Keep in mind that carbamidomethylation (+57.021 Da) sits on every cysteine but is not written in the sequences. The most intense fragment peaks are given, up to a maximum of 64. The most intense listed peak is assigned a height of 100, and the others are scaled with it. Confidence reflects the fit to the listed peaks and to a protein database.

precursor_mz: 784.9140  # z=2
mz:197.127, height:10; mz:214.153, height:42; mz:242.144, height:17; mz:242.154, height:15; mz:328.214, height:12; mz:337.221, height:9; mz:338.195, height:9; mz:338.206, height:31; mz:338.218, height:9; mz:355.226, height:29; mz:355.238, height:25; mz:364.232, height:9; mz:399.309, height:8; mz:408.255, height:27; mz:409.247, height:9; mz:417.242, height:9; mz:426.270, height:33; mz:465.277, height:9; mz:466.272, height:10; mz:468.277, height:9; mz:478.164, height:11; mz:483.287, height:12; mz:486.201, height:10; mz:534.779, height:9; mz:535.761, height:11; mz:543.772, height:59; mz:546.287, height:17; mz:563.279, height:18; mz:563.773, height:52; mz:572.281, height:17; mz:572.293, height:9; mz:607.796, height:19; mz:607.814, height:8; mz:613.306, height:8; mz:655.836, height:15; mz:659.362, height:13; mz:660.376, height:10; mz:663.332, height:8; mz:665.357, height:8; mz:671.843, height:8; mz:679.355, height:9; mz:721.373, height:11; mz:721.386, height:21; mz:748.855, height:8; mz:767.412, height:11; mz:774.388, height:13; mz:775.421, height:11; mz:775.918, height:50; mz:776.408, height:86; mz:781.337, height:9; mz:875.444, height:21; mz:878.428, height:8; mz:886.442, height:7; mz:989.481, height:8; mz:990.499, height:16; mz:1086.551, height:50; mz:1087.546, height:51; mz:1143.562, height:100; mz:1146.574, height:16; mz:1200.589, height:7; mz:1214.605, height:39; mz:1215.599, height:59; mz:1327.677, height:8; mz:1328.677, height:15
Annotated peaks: {"214.153": "a2", "242.154": "b2", "337.221": "b3-H2O", "338.206": "b3-NH3", "355.238": "b3", "408.255": "b4-H2O", "409.247": "b4-NH3", "417.242": "y3", "426.270": "b4", "465.277": "b5-H2O", "466.272": "b5-NH3", "483.287": "b5", "534.779": "y9-H2O++", "543.772": "y9++", "546.287": "y4", "563.279": "y10-H2O++", "563.773": "y10-NH3++", "572.281": "y10++", "607.796": "y11++", "655.836": "y12-NH3++", "659.362": "y5", "774.388": "y6", "775.918": "p-H2O++", "776.408": "p-NH3++", "875.444": "y7", "989.481": "y8", "1086.551": "y9", "1087.546": "y9 M+1", "1143.562": "y10", "1214.605": "y11", "1327.677": "y12"}
Interpretation: QLLAGPNTDLEELR (0.99)
Modifications: none
Formula: C67H113N19O24
Error: -4.5 ppm
Explained intensity: 68%
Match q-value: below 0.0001
Protein's organism: Homo sapiens
Stretches of unproven order: Q1-L2, E12-R14

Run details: The material is from Homo sapiens. Sample details: material: esophagogastric junction tissue. Proteolytic enzyme: trypsin. MS/MS acquired on autoflex.